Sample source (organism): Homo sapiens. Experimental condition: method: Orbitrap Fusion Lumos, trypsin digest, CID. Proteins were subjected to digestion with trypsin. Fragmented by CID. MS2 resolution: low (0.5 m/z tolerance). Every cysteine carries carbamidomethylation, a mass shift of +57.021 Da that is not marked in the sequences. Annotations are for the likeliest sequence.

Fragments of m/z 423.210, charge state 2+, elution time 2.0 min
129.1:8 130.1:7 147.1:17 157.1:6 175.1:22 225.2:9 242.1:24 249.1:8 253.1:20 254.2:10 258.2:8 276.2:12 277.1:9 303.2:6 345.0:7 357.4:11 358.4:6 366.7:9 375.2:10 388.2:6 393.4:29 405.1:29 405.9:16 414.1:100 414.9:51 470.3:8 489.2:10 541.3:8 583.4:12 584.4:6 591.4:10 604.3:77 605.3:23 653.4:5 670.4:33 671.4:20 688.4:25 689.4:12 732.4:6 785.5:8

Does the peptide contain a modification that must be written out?
The answer is no.

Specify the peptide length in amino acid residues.
The peptide is 7 residues long.

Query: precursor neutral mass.
844.405 Da [(m/z − 1.00728) × 2].

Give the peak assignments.
175.1 -> y1 +R | 303.2 -> y2 +Q | 489.2 -> y4 +GE | 604.3 -> y5 +D | 732.4 -> y6 +Q | 366.7 -> y6++ | 242.1 -> b2 +IQ | 357.4 -> b3 +D | 157.1 -> y1-H2O | 225.2 -> b2-NH3 | 653.4 -> b6-H2O | 605.3 -> y5 M+1

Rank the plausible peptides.
IQDGEQR (99%)